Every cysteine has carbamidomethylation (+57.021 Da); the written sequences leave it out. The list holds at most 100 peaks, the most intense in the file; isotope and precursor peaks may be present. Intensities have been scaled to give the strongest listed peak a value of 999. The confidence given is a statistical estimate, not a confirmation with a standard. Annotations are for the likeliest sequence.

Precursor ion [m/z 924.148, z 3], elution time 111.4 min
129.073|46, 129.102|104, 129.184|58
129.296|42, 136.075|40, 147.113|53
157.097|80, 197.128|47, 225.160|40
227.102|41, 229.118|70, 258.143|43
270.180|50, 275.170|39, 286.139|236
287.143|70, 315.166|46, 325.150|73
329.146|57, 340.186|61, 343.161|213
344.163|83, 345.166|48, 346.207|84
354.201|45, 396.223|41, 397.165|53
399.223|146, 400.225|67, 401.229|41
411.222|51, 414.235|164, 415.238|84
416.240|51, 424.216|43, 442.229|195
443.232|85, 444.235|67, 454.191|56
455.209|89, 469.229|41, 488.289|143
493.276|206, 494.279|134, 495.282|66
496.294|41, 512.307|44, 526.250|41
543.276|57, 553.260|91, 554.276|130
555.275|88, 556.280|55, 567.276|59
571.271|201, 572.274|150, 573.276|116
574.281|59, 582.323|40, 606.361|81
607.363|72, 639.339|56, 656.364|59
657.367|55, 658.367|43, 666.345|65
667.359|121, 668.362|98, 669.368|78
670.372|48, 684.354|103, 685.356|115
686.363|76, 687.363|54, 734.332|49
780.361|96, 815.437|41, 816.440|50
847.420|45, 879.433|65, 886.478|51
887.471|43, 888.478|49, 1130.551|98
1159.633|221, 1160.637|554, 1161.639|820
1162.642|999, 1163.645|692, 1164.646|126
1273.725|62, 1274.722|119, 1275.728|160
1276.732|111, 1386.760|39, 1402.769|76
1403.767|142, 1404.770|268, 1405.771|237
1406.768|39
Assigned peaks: 147.113 y1 +K | 488.289 y4 +PMI | 1130.551 y11 | 442.229 b4 | 734.332 b6 +YE | 847.420 b7 +I | 129.102 y1-H2O | 424.216 b4-H2O | 414.235 a4 | 136.075 immonium Y | 415.238 a4+i | 416.240 a4+2i | 443.232 b4+i
ID: LAQEYEIPLAQTVAIGDGANDLPMIK
ID confidence: fairly confident, 85%
Close rivals: LAQEEYIPLAQTVAIGDGANDLPMIK (doubtful, 5%)
Two adjacent residues could be the other way round.
Mods: none; Matched intensity: 10%; Taxon: Escherichia coli

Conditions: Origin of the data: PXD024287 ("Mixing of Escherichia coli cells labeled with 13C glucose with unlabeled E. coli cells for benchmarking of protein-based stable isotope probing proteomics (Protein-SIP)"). The sample was sourced from Escherichia coli. The sample: strain: K-12; material: cell pellet; medium: M9 minimal medium with glucose. Peptides were generated by digestion with trypsin. Which instrument and fragmentation? Q Exactive Plus and HCD.